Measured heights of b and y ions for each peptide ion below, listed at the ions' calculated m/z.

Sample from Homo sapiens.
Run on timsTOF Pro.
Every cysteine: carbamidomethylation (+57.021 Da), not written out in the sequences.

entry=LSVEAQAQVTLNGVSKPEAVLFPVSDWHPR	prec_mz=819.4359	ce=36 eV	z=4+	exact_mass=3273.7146
272.17 0.536 y2
399.19 0.354 y6^2+
409.23 0.346 y3
429.23 0.480 b4
497.25 1.000 y8^2+
500.27 0.378 b5
797.37 0.244 y6
825.43 0.417 y14^2+
827.43 0.252 b8
896.44 0.323 y7
926.49 0.142 b9
993.49 0.402 y8
1011.55 0.740 b20^2+
1027.54 0.417 b10
1140.56 0.189 y9
1175.12 0.756 y21^2+
1253.64 0.071 y10
1324.20 0.181 y24^2+

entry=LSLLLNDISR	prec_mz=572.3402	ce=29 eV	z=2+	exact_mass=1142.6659
314.21 0.122 b3
375.24 0.610 y3
427.29 0.260 b4
490.26 0.081 y4
604.30 0.374 y5
717.39 1.000 y6
830.47 0.699 y7
943.56 0.163 y8
1030.59 0.276 y9

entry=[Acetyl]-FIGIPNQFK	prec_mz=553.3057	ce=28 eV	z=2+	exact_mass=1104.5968
360.19 1.000 b3
473.28 0.509 b4
570.33 0.227 b5
633.34 0.336 y5
746.42 0.400 y6
916.53 0.591 y8